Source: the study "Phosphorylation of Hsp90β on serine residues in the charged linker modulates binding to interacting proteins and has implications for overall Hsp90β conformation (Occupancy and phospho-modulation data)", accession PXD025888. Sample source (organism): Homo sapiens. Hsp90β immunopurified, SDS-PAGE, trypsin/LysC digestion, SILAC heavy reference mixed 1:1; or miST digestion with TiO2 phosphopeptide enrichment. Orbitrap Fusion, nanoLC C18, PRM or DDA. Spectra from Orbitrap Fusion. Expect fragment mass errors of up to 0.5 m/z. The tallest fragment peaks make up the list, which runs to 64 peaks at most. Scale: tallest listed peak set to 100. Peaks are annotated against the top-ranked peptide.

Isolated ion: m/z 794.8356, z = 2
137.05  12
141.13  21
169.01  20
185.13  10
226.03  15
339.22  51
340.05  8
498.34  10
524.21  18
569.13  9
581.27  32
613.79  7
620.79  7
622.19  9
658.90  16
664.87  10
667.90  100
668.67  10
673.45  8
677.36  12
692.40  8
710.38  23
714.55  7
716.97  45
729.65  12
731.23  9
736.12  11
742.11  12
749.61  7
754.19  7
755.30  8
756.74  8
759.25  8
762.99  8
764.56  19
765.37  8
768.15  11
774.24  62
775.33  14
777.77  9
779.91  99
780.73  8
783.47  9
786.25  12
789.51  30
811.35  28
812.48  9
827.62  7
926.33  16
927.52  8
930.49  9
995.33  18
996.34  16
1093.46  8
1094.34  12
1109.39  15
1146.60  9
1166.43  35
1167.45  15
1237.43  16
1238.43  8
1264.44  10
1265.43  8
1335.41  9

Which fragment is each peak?
185.13 -> y1+ | 226.03 -> a3+ | 339.22 -> y3+ | 498.34 -> y10-H3PO4++ | 524.21 -> y5+ | 581.27 -> y6+ | 667.90 -> y14-H3PO4++ | 692.40 -> y7-H2O+ | 710.38 -> y7+ | 716.97 -> y14++ | 811.35 -> y8+ | 812.48 -> y8+ isotope | 926.33 -> y9+ | 927.52 -> y9+ isotope | 995.33 -> y10-H3PO4+ | 1093.46 -> y10+ | 1094.34 -> a12+ | 1109.39 -> y11-H3PO4+ | 1166.43 -> y12-H3PO4+ | 1167.45 -> y12-H3PO4+ isotope | 1237.43 -> y13-H3PO4+ | 1238.43 -> y13-H3PO4+ isotope | 1264.44 -> y12+ | 1265.43 -> y12+ isotope | 1335.41 -> y13+

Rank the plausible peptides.
GVPAGNS(+79.97)DTEGGQPGR(+10.01) (near certain, 99%)

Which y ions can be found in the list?
y1, y3, y5, y6, y7, y8, y9, y10, y12, y13 and y14.

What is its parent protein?
Apoptotic chromatin condensation inducer in the nucleus (ACIN1, Q9UKV3), residues 832 to 847.

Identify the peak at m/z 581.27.
m/z 581.27 is identified as y6+, representing the last 6 residues (GGQPGR), charge 1+.